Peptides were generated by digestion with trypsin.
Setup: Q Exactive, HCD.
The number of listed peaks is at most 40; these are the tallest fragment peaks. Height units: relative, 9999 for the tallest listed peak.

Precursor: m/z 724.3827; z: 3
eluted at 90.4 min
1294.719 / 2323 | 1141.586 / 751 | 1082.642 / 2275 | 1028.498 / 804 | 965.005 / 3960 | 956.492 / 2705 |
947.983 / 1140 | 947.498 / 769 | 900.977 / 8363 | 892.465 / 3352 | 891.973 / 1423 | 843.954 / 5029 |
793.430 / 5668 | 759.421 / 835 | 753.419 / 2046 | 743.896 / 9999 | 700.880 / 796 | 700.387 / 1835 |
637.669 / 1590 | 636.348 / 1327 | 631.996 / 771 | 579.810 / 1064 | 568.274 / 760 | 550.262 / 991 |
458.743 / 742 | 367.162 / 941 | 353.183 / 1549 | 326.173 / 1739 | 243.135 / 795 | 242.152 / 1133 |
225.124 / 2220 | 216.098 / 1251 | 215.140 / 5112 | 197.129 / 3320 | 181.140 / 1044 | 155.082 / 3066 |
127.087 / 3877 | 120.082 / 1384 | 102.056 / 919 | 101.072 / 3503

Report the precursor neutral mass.
Taking the proton mass 1.00728 off the m/z and then multiplying by 3 gives 2170.126 Da.

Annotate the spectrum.
y1 +R(+6.02) 181.140, y7(2+) 458.743, y9(2+) +LE 579.810, y10(2+) +L 636.348, y12(2+) +SQ 743.896, y13(2+) +V 793.430, y14(2+) +T 843.954, y15(2+) +N 900.977, y16(2+) +Q 965.005, b2 +EL 243.135, y8-17 1028.498, y9-17 1141.586, y15-18(2+) 891.973, y15-17(2+) 892.465, y16-17(2+) 956.492, b2-18 225.124, b3-18 353.183, b5-18 568.274, a1 102.056, a2 215.140, int NT 216.098, int LQ 242.152, immonium Q 101.072

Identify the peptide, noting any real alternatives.
ELQNTVSQLLESEGWNR(+6.02)R(+6.02), probability 99%

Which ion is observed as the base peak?
m/z 743.896 is y12(2+): the last 12 residues (SQLLESEGWNRR), charge 2+.

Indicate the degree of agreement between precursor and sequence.
The deviation from the calculated m/z of 724.3796 is +4.3 ppm.

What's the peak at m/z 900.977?
Identity of m/z 900.977: y15(2+) - the last 15 residues (NTVSQLLESEGWNRR), charge 2+.

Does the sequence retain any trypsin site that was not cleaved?
No.